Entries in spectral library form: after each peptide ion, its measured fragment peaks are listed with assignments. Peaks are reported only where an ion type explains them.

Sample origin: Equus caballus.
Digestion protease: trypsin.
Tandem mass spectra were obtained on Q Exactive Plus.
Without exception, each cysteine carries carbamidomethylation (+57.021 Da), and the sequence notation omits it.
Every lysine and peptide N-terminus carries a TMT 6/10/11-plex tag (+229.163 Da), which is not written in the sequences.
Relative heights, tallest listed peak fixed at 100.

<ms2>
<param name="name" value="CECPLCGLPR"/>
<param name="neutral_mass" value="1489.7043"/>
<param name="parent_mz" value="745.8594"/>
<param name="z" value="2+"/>
<mzs>1219.552 1191.546 1106.462 1101.511 1049.449 1021.450 972.471 889.406 812.445 776.330 679.273 651.278 602.311 541.281 519.244 491.249 442.274 428.193 390.200 385.256 371.173 362.205 331.144 272.171 255.145 230.170 175.118 158.092 157.109 133.043 112.087</mzs>
<intensities>16 8 24 15 7 4 27 19 23 4 56 17 7 5 31 12 14 3 28 5 9 22 6 31 66 100 20 14 3 13 10</intensities>
<annotation>"b8" "a8" "b7" "y9" "b6" "a6" "y8" "b5" "y7" "b4" "b3" "a3" "y5" "int. PLCGL" "b2" "a2" "y4" "int. PLCG" "b1" "y3" "int. CPL" "a1" "int. LCG" "y2" "y2-NH3" "intact tag" "y1" "y1-NH3" "y1-H2O" "Imm-C(cam)" "Imm-R-NH3"</annotation>
</ms2>
Estimated probability: 0.99